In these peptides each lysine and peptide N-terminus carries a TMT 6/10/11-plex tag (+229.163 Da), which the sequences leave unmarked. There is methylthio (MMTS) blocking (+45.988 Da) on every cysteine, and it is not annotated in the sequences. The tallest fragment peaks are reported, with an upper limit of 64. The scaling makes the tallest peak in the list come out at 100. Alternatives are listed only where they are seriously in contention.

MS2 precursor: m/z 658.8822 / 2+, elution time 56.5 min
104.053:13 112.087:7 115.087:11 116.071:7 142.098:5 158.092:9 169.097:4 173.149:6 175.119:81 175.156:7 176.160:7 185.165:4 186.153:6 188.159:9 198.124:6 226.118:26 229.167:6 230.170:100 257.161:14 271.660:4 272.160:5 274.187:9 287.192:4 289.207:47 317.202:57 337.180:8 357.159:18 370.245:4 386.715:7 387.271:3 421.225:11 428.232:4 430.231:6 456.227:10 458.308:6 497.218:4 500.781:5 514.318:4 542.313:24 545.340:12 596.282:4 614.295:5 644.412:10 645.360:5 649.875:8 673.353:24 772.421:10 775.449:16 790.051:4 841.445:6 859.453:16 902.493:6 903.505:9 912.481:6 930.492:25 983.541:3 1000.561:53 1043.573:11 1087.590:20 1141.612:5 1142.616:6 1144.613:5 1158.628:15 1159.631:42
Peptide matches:
1. SPQMVSAIVR	99%
Chemical formula: C54[13C]4H102N15[15N]O16S
Calculated mass: 1315.7485 Da
Backbone bonds with an ion: 9 of 9
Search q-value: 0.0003
Observed mass: 1315.750 Da
Residues the ladder does not order: none
Identified fragments: cleaved tag 230.17 | y1 175.12 | b1 317.20 | y9 1000.56 | a1 289.21 | internal-PQ 226.12 | b7 930.49 | b3 542.31 | b4 673.35 | internal-PQM 357.16 | y7 775.45 | b6 859.45 | y2-NH3 257.16 | imm(M) 104.05 | y5 545.34 | b8 1043.57 | internal-PQMV 456.23 | b5 772.42 | y6 644.41 | y8 903.51 | y1-NH3 158.09 | y2 274.19 | parent-H2O 2+ 649.88 | imm(R-NH3) 112.09 | b6-H2O 841.45 | internal-PQ-CO 198.12 | a7 902.49 | b7-H2O 912.48 | y4 458.31 | y9 2+ 500.78 | internal-PQMVSA 614.30 | a4 645.36 | internal-SAI 272.16 | y3-NH3 370.25 | a3 514.32 | y3 387.27 | y9-NH3 983.54

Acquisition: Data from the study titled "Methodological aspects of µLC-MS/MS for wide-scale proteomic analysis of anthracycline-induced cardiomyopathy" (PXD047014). The sample was obtained from Oryctolagus cuniculus. The sample: strain: New Zealand White; material: left ventricular myocardium; tmt channels: daunorubicin-treated and saline control, 3 animals each. Proteins were cut into peptides with trypsin. Run on Q Exactive, fragmented with HCD.